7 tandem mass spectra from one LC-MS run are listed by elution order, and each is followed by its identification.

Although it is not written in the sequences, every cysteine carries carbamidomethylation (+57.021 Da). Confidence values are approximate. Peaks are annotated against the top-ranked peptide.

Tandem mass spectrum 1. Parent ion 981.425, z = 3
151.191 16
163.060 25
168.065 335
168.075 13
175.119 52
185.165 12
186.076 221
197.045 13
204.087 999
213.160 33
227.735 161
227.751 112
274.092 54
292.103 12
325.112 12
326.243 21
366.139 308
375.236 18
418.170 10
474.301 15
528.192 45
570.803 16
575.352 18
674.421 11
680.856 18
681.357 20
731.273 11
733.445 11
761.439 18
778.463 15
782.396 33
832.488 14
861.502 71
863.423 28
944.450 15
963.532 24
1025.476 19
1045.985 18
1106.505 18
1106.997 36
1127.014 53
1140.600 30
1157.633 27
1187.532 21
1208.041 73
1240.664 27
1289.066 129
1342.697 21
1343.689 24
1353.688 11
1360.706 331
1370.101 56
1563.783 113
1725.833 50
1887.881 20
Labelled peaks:
oxonium HexNAc-2H2O 168.07
y1+ 175.12
int(VI-CO) 185.17
oxonium HexNAc-H2O 186.08
oxonium HexNAc 204.09
int(VI) 213.16
oxonium HexHexNAc 366.14
y3+ 375.24
y4+ 474.30
oxonium Hex2HexNAc 528.19
y5+ 575.35
y6+ 674.42
Y1++ 680.86
Y1++ M+1 681.36
Y2++ 782.40
y8+ 832.49
Y3++ 863.42
Y4++ 944.45
Y5++ 1025.48
Y0+ 1157.63
Y1+ 1360.71
Y2+ 1563.78
Y3+ 1725.83
Y4+ 1887.88
Peptide candidates:
* NPN[+1784.6344]GTVTVISR - high
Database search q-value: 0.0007
Neutral mass: 2941.253 Da

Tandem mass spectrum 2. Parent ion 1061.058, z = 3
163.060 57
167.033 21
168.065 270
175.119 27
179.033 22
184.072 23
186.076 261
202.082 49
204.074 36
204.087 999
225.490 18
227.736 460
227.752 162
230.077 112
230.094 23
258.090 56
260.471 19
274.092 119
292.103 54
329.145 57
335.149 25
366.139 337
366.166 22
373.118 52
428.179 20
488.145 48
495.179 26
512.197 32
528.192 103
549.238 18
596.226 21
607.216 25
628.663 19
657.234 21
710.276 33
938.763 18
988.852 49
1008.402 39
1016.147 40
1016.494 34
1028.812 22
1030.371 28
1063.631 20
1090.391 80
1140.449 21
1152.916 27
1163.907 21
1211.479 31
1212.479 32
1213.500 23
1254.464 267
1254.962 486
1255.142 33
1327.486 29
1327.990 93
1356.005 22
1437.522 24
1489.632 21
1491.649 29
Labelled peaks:
oxonium HexNAc-2H2O 168.07
y1+ 175.12
oxonium HexNAc-H2O 186.08
a2+ 202.08
oxonium HexNAc 204.09
b2+ 230.08
int(PC-CO) 230.09
int(PC) 258.09
b3+ 329.15
y2+ 335.15
oxonium HexHexNAc 366.14
int(PCD) 373.12
int(PCDD) 488.15
y3+ 495.18
oxonium HexHexNAcFuc 512.20
oxonium Hex2HexNAc 528.19
y4+ 596.23
y5+ 710.28
y16++ 988.85
y8+ 1008.40
Y0++ 1152.92
Y1++ 1254.46
Y1++ M+1 1254.96
Y1+Fuc++ 1327.49
Y2++ 1356.01
Peptide candidates:
* NDVPCDDFSSCPSNNTCCR carrying about 876 Da of N-glycan of unsettled composition - high
Neutral mass: 3180.152 Da

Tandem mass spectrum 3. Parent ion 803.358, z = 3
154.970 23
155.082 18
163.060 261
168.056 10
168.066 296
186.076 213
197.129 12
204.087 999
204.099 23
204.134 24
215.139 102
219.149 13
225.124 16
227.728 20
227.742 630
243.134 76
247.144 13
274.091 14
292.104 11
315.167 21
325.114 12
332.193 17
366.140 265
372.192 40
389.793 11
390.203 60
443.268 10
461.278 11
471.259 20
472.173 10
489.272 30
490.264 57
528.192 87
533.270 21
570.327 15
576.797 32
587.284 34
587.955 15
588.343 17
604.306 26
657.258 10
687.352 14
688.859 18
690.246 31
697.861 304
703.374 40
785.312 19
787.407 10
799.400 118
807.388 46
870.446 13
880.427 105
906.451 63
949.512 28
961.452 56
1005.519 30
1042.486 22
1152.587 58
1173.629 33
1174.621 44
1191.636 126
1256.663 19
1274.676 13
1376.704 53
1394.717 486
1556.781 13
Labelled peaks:
oxonium HexNAc-2H2O 168.07
oxonium HexNAc-H2O 186.08
oxonium HexNAc 204.09
y2+ 204.13
a2+ 215.14
int(FV-CO) 219.15
b2-H2O+ 225.12
b2+ 243.13
int(FV) 247.14
y3-NH3+ 315.17
y3+ 332.19
oxonium HexHexNAc 366.14
b3-H2O+ 372.19
b3+ 390.20
a4+ 461.28
b4-H2O+ 471.26
b4+ 489.27
y5+ 490.26
oxonium Hex2HexNAc 528.19
Y2+++ 533.27
b5-H2O+ 570.33
y6-NH3+ 587.28
b5+ 588.34
y6+ 604.31
Y1++ 697.86
y7+ 703.37
Y2++ 799.40
Y3++ 880.43
y9+ 949.51
Y4++ 961.45
Y5++ 1042.49
Y0+ 1191.64
Y1+ 1394.72
Peptide candidates:
* EIFVVNGTQGK with an N-glycan of about 1216 Da, composition not settled - high
Neutral mass: 2407.052 Da

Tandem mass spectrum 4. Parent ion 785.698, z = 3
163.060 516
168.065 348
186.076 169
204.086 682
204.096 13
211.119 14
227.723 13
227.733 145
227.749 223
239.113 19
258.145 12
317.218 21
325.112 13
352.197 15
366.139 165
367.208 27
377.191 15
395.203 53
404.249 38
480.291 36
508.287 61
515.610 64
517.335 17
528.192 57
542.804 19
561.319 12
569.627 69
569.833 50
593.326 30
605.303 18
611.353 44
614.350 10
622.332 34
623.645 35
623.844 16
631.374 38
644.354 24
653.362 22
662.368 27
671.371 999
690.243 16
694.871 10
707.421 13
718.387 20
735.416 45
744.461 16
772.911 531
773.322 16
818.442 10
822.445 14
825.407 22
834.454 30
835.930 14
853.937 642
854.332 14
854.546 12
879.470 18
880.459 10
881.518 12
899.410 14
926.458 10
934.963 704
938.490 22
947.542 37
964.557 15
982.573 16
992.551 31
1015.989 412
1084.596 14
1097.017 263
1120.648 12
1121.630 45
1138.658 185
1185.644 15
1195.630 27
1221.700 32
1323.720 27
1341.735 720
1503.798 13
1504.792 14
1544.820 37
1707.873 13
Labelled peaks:
oxonium HexNAc-2H2O 168.07
oxonium HexNAc-H2O 186.08
oxonium HexNAc 204.09
int(TH-CO) 211.12
int(TH) 239.11
b3+ 258.15
y3+ 317.22
int(THL) 352.20
oxonium HexHexNAc 366.14
a4+ 367.21
b4-H2O+ 377.19
b4+ 395.20
y4+ 404.25
a5+ 480.29
b5+ 508.29
Y2+++ 515.61
y5+ 517.34
oxonium Hex2HexNAc 528.19
Y3+++ 569.63
Y0++ 569.83
b6-NH3+ 605.30
y6-NH3+ 614.35
b6+ 622.33
Y4+++ 623.65
y6+ 631.37
Y1++ 671.37
a7+ 707.42
b7-NH3+ 718.39
b7+ 735.42
y7+ 744.46
Y2++ 772.91
b8+ 822.45
Y3++ 853.94
b9+ 879.47
y8+ 881.52
Y4++ 934.96
y9-H2O+ 964.56
y9+ 982.57
b10+ 992.55
Y5++ 1015.99
Y0+ 1138.66
Y1+ 1341.74
Y2+ 1544.82
Peptide candidates:
* GVTHLN[+1216.4229]ISGLK - high
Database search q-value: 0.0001
Neutral mass: 2354.072 Da

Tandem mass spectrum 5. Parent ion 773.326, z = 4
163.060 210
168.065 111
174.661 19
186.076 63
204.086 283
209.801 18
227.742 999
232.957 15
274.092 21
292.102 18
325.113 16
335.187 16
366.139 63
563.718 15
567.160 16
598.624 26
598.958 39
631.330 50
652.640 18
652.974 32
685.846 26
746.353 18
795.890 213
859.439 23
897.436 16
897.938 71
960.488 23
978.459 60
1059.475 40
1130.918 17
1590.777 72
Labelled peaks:
oxonium HexNAc-2H2O 168.07
oxonium HexNAc-H2O 186.08
oxonium HexNAc 204.09
oxonium HexHexNAc 366.14
Y2+++ 598.62
Y2+++ M+1 598.96
y5+ 631.33
Y3+++ 652.64
Y3+++ M+1 652.97
y6+ 746.35
Y1++ 795.89
y7+ 859.44
Y2++ 897.44
y8+ 960.49
Y3++ 978.46
Y4++ 1059.48
Y1+ 1590.78
Peptide candidates:
* EANLTLDGYVHR plus an N-glycan near 1703 Da; its composition is open - high
Neutral mass: 3089.275 Da

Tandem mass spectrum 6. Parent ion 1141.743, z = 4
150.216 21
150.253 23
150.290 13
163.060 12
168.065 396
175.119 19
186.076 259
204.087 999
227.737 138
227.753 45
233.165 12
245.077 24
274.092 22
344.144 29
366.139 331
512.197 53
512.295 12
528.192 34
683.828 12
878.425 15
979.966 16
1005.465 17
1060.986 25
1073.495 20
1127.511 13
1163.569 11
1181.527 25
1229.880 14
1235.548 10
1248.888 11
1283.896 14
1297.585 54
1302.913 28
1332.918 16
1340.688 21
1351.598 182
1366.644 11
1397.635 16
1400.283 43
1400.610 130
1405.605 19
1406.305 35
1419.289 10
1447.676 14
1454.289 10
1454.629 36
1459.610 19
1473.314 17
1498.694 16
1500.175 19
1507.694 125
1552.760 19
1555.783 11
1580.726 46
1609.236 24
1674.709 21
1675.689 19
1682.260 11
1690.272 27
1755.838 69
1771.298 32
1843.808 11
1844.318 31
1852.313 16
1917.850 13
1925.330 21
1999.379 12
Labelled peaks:
oxonium HexNAc-2H2O 168.07
y1+ 175.12
oxonium HexNAc-H2O 186.08
oxonium HexNAc 204.09
b2+ 245.08
b3+ 344.14
oxonium HexHexNAc 366.14
oxonium HexHexNAcFuc 512.20
y4+ 512.30
oxonium Hex2HexNAc 528.19
Y1+++ 1005.47
y18++ 1060.99
b12+ 1459.61
Y1++ 1507.69
Y1+Fuc++ 1580.73
Y2++ 1609.24
b14+ 1674.71
Y2+Fuc++ 1682.26
Y3++ 1690.27
Y4++ 1771.30
Y5++ 1852.31
Peptide candidates:
* EDVVFTCQVEHDSQPAITENHTVR carrying about 1753 Da of N-glycan of unsettled composition - high
Neutral mass: 4562.943 Da

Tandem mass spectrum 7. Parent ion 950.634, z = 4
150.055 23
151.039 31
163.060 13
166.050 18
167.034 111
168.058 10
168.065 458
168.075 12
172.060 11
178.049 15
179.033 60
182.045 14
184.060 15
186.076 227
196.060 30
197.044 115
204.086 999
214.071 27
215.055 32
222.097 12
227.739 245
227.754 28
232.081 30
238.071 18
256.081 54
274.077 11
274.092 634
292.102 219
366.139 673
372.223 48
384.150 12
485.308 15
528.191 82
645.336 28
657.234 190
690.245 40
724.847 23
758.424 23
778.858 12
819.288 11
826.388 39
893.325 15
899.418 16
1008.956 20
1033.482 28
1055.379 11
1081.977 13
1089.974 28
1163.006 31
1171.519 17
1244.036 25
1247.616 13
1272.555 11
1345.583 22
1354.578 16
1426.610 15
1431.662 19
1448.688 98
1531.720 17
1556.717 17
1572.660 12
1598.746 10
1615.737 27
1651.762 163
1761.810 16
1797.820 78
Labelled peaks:
oxonium HexNAc-2H2O 168.07
oxonium HexNAc-H2O 186.08
oxonium HexNAc 204.09
oxonium NeuAc-H2O 274.09
oxonium NeuAc 292.10
oxonium HexHexNAc 366.14
y4+ 372.22
y5+ 485.31
oxonium Hex2HexNAc 528.19
y6+ 645.34
oxonium HexHexNAcNeuAc 657.23
Y0++ 724.85
y7+ 758.42
Y1++ 826.39
Y1+Fuc++ 899.42
Y3++ 1008.96
y9+ 1033.48
Y4++ 1089.97
y11+ 1247.62
Y0+ 1448.69
Y1+ 1651.76
Y1+Fuc+ 1797.82
Peptide candidates:
* N[+2350.8304]STLCDLCIGPAK - high
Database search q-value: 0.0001
Neutral mass: 3798.507 Da

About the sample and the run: Digestion of the proteins employed trypsin. Method used for fragmentation: HCD.